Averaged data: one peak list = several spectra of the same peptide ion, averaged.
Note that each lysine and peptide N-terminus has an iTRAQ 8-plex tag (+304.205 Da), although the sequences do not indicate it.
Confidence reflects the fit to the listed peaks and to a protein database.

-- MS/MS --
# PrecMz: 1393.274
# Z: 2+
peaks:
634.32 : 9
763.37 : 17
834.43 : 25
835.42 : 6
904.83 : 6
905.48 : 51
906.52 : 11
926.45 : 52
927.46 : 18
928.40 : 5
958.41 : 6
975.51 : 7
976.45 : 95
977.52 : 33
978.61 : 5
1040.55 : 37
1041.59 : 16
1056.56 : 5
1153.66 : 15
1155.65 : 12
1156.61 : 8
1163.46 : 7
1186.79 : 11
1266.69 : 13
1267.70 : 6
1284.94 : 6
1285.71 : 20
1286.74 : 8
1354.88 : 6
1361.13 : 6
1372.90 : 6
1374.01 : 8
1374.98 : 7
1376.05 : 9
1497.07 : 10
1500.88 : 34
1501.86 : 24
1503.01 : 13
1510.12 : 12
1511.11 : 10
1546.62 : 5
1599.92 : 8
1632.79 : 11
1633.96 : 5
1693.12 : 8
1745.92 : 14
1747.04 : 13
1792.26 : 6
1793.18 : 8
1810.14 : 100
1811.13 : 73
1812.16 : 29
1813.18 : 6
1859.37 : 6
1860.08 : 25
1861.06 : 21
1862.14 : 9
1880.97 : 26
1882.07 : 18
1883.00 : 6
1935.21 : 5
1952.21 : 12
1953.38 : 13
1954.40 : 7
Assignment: SLEEAAAPLVSFLLNPNAVQELR, 0.99
Modifications: only the fixed ones | Monoisotopic mass: 2784.5328 Da | From protein: Eukaryotic translation initiation factor 3 subunit E (TIF3E1, Q9C5Z3) | Taxon: Arabidopsis thaliana | Stretches of unproven order: S1-E3, P8-L9, P16-R23
Interpreted peaks:
ion	m/z
y16	1810.14
b7	976.45
y16 iso1	1811.13
y8	926.45
b6	905.48
y9	1040.55
y13	1500.88
b7 iso1	977.52
y17	1880.97
b15	1860.08
b5	834.43
y13 iso1	1501.86
b15 iso1	1861.06
b10	1285.71
y17 iso1	1882.07
y8 iso1	927.46
b4	763.37
y9 iso1	1041.59
y10	1153.66
b14	1745.92
y18 iso1	1953.38
y11	1266.69
b14 iso1	1747.04
y18	1952.21
b9	1186.79
b6 iso1	906.52
b13	1632.79
b3	634.32
y14	1599.92
b10 iso1	1286.74
b5 iso1	835.42
b11-H2O	1354.88
b7-H2O	958.41
b11	1372.90
b8-NH3	1056.56
b13 iso1	1633.96

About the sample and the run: The sample analysed here came from Arabidopsis thaliana. Fragmentation | CID. Fragment tolerance: 0.5 m/z.